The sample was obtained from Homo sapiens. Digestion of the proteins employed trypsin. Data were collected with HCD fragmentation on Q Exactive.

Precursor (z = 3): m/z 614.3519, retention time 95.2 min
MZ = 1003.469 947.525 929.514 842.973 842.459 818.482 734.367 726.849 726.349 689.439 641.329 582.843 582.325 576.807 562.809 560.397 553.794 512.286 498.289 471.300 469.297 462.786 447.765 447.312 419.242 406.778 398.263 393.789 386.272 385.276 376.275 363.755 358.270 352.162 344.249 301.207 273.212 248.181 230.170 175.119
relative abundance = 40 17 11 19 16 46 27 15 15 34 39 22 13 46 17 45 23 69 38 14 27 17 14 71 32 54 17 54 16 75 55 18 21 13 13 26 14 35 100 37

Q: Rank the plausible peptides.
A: (tmt)-RK(tmt)C(triox)EEEIAK(tmt) (probable)

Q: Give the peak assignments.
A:
* 230.170 = tag ion
* 363.755 = b_2-NH3++
* 376.275 = y_1
* 386.272 = b_1
* 447.312 = y_2
* 447.765 = b_3++
* 512.286 = b_4++
* 560.397 = y_3
* 576.807 = b_5++
* 641.329 = b_6++
* 689.439 = y_4
* 818.482 = y_5
* 929.514 = y_6-H2O
* 947.525 = y_6

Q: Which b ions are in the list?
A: b1, b3, b4, b5 and b6.

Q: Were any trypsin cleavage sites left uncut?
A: Missed cleavage count: 2; located after R1 and K2.